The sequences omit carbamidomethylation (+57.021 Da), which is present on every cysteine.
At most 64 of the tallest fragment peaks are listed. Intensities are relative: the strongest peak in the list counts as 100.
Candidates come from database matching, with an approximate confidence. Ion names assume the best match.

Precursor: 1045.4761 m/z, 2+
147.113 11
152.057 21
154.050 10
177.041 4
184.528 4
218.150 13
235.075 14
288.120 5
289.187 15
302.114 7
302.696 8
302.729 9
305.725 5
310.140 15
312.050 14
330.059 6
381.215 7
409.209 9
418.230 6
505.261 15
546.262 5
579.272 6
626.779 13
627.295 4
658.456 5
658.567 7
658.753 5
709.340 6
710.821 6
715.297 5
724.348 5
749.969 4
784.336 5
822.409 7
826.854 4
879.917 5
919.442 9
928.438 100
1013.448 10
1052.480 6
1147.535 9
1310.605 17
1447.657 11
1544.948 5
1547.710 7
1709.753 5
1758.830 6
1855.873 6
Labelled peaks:
  147.113 y1 +K
  218.150 y2 +A
  289.187 y3 +A
  418.230 y4 +E
  505.261 y5 +S
  919.442 y9
  1147.535 y11 +LD
  1310.605 y12 +Y
  1447.657 y13 +H
  724.348 y13++
  1758.830 y16 +PDV
  879.917 y16++
  1855.873 y17 +P
  928.438 y17++
  235.075 b2 +SM(+15.99)
  784.336 b14-H2O++
  288.120 internal-SEA
  310.140 internal-PPD
  409.209 internal-PPDV
Proposed peptides:
  SM(+15.99)PPDVHYLDDAEVSEAAK (0.99)
Modifications: oxidation on M2 | Calculated monoisotopic mass: 2088.9310 Da | Precursor error: +3.2 ppm | Backbone bonds with an ion: 11 of 18 | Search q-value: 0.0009 | Protein: Clustered mitochondria protein homolog (clu-1, P34466) | Residues: 571-589 | Organism: Caenorhabditis elegans | Measured neutral mass: 2088.938 Da | Order not shown by the fragments: S1-M2, P4-V6, L9-D10, D11-V14

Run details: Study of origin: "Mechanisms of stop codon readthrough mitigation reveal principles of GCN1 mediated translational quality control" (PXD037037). The study's record names Caenorhabditis elegans and Homo sapiens. The study examines how metazoan cells clear proteins made by stop codon readthrough into the 3′UTR, involving the BAG6 chaperone complex and the ribosome collision sensor GCN1. Proteomics covers affinity pull-downs (GFP-Trap interactome and mRNA pull-down of a YFP reporter) from C. elegans and samples from human HEK293 cells. Digestion of the proteins employed trypsin. MS2 spectra: HCD, acquired on Q Exactive HF.